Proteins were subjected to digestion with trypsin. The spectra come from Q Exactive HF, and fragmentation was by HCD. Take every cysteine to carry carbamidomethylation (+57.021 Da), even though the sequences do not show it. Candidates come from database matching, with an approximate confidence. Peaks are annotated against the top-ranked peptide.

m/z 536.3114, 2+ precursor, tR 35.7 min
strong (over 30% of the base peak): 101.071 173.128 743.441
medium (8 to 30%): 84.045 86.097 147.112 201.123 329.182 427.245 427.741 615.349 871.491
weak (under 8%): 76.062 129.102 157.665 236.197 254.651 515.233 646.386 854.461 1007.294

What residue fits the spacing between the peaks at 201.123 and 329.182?
gap=128.059; residue=glutamine (Q); residue mass=128.059

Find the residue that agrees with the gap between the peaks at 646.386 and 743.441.
The observed gap, 97.055, agrees with the residue mass of proline (P), 97.053.

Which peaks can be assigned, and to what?
y1 +K (147.112); y5 (646.386); y6 +P (743.441); y7 +Q (871.491); b2 +SL (201.123); b3 +Q (329.182); y1-H2O (129.102); y7-NH3 (854.461); y7-H2O 2+ (427.245); y7-NH3 2+ (427.741); a2 (173.128); imm. E-H2O (84.045); imm. L/I (86.097); imm. Q (101.071)

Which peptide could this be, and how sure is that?
SLQPETLRK
Confidence: 99%
Competing matches: nothing close